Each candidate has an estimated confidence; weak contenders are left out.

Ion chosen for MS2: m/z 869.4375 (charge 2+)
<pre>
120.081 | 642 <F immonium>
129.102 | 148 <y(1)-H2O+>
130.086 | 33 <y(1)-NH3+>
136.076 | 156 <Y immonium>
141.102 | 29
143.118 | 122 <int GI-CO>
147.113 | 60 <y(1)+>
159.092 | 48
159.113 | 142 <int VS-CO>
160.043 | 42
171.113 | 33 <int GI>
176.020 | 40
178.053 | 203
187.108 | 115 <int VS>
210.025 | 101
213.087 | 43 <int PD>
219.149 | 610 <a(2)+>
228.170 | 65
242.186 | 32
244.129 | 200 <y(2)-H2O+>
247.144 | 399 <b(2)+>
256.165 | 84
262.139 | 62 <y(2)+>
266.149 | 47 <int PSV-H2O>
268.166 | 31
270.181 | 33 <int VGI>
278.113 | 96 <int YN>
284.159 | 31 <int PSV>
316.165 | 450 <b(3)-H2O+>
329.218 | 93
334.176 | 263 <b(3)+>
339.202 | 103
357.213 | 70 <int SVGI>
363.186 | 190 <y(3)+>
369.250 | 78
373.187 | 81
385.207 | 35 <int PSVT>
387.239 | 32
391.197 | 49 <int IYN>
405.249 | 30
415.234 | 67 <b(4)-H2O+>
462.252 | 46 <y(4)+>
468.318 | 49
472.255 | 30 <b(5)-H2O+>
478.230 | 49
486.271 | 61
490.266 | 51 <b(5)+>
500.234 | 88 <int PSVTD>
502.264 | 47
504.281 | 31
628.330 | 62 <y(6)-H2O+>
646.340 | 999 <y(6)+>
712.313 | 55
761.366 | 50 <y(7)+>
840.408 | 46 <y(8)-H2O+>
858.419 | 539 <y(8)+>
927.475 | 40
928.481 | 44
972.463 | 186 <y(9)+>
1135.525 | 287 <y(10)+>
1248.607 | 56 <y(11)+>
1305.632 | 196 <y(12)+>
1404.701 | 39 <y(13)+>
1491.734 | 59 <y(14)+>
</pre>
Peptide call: FVSVGIYNPDPSVTDK (prob. 0.99)
Modified residues: none
Formula: C79H120N18O26
Monoisotopic mass: 1736.8621 Da
Matched intensity: 82%
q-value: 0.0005
Measured neutral mass: 1736.860 Da
Stretches of unproven order: F1-V2, P11-S12

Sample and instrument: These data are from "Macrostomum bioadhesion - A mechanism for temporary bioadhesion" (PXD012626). Organism: Macrostomum lignano. Sample conditions: strain: DV1; material: adhesive footprints. Digest: trypsin. Peptides were fragmented with HCD and the spectra were recorded on Q Exactive.